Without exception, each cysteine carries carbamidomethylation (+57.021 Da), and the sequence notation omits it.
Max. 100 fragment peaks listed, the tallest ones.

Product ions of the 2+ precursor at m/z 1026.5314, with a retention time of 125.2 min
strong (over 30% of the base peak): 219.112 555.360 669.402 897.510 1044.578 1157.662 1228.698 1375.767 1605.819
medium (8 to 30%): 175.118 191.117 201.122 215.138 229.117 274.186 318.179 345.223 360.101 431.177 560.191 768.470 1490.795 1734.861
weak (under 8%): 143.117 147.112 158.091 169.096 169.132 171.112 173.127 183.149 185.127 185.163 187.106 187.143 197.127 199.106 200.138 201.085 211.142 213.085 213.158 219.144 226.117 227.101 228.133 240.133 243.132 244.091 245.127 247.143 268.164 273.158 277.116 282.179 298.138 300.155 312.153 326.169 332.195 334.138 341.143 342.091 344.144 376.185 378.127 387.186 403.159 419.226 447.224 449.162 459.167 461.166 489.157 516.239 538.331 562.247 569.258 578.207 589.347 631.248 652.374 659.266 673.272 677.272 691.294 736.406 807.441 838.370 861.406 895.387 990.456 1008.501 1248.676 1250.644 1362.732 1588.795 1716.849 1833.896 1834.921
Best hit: AFVEN[Deamidated]DFALFEVNPLAVR
Assignment confidence: 0.99
PTMs: deamidation on N5; Formula: C96H142N22O28; Theoretical neutral mass: 2051.0364 Da; Observed mass: 2051.048 Da; Stretches of unproven order: A1-F2, P14-L15
What each peak is:
143.12 int AV-CO
158.09 y1-NH3
171.11 int AV
175.12 y1
183.15 int PL-CO
185.13 int AL
191.12 a2
201.12 int VE-CO
211.14 int PL
219.11 b2
229.12 int VE
247.14 int FV
274.19 y2
277.12 int FE
282.18 int PLA
318.18 b3
332.20 int FAL
334.14 int DFA
342.09 int EN[Deamidated]D-H2O
344.14 int VEN[Deamidated]
345.22 y3
360.10 int EN[Deamidated]D
376.19 int FVE
378.13 int N[Deamidated]DF
419.23 a4
447.22 b4
449.16 int N[Deamidated]DFA
459.17 int VEN[Deamidated]D
538.33 y5-NH3
555.36 y5
562.25 b5
652.37 y6-NH3
659.27 b6-H2O
669.40 y6
677.27 b6
768.47 y7
895.39 b8
897.51 y8
990.46 b9-H2O
1044.58 y9
1157.66 y10
1228.70 y11
1375.77 y12
1490.80 y13
1588.80 y14-NH3
1605.82 y14
1716.85 y15-H2O
1734.86 y15

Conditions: Protein cleavage by trypsin. MS2 spectra: HCD, acquired on Q Exactive Plus.